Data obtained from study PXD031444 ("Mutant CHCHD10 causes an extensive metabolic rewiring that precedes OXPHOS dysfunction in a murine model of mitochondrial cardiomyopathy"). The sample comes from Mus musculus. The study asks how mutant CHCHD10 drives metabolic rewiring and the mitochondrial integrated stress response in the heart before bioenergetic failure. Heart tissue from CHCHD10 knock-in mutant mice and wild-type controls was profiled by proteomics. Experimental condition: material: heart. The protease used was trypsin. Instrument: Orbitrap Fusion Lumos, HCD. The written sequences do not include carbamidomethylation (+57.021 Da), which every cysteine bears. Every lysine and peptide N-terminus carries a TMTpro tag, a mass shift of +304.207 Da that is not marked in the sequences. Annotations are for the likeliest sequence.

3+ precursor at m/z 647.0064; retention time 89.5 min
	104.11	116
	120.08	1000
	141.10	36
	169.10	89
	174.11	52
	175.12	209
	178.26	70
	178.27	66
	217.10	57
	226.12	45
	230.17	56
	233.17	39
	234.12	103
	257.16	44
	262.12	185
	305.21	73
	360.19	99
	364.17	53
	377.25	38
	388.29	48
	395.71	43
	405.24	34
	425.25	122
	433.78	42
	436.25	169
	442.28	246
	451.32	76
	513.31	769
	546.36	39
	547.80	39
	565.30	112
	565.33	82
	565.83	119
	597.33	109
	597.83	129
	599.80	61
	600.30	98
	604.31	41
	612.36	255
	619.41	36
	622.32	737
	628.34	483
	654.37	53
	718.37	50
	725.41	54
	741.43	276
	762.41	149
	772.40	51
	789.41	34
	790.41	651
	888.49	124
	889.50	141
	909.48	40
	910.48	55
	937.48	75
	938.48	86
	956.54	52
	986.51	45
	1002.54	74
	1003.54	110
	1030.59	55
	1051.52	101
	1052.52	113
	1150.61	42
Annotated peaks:
* 175.12 = y1
* 442.28 = y4
* 513.31 = y5
* 257.16 = y5 2+
* 628.34 = y6
* 741.43 = y7
* 888.49 = y8
* 1002.54 = y9
* 436.25 = b1
* 565.30 = b2
* 622.32 = b3
* 790.41 = b5
* 937.48 = b6
* 1051.52 = b7
* 425.25 = y4-NH3
* 604.31 = b3-H2O
* 772.40 = b5-H2O
* 762.41 = a5
* 909.48 = a6
* 141.10 = internal-PA-CO
* 169.10 = internal-PA
* 226.12 = internal-GPA
* 234.12 = internal-FN-CO
* 262.12 = internal-FN
* 120.08 = imm. F
* 305.21 = tag ion
* 889.50 = y8 M+1
* 938.48 = b6 M+1
* 1052.52 = b7 M+1
Suggested sequence: MEGPAFNFLDAPAVR, probability 0.99
Molecular formula: C82[13C]7H136N20[15N]2O24S; Calculated monoisotopic mass: 1937.9994 Da; Bond coverage: 11 of 14; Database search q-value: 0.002; From protein: Pyruvate dehydrogenase E1 component subunit beta, mitochondrial (Pdhb, Q9D051); Residues: 310-324; Protein's organism: Mus musculus; Measured neutral mass: 1937.997 Da; Peptide ends: one end was not made by the enzyme